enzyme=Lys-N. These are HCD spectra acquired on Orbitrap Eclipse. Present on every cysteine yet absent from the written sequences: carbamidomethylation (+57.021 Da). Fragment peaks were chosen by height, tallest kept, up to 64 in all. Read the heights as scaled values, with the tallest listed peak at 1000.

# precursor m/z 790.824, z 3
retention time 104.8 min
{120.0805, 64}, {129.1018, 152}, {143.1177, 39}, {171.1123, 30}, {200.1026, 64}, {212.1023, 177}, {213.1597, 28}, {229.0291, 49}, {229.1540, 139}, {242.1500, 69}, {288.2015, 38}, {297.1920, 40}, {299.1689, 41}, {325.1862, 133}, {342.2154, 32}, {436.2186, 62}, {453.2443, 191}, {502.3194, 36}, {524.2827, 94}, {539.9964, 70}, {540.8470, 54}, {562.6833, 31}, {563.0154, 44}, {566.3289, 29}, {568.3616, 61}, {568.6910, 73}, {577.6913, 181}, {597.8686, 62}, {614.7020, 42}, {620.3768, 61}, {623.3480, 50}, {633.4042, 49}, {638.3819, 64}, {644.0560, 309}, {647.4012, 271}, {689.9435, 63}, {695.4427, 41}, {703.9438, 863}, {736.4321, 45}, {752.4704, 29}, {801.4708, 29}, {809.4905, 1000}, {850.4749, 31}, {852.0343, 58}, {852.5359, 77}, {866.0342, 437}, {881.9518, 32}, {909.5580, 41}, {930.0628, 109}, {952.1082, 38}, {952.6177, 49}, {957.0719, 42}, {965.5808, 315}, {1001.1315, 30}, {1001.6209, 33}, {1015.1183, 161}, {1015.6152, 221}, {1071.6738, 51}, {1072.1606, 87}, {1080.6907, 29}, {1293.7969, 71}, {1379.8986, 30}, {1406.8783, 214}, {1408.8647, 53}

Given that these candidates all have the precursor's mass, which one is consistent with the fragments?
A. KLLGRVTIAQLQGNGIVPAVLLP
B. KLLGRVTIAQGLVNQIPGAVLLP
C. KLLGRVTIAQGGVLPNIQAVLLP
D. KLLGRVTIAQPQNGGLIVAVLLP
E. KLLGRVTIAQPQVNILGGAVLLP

C, peptide KLLGRVTIAQGGVLPNIQAVLLP. How many b and y ions does each candidate match? 9 for A, 8 for B, 14 for C, 8 for D and 8 for E.

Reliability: high
Peaks accounted for:
ion	m/z
int LG-CO	143.1177
int LG	171.1123
int AQ	200.1026
int PN	212.1023
int VL	213.1597
y2	229.1540
int IQ	242.1500
int QAV	299.1689
int LPN	325.1862
int PNIQ	453.2443
int PNIQA	524.2827
b10²⁺	540.8470
b12²⁺	597.8686
int PNIQAV	623.3480
b13²⁺	647.4012
b14²⁺	703.9438
b15²⁺	752.4704
b16²⁺	809.4905
b17²⁺	866.0342
b18²⁺	930.0628
b19-NH3²⁺	957.0719
b19²⁺	965.5808
b20²⁺	1015.1183
b20²⁺ isotope	1015.6152
b10	1080.6907
b13	1293.7969
b14	1406.8783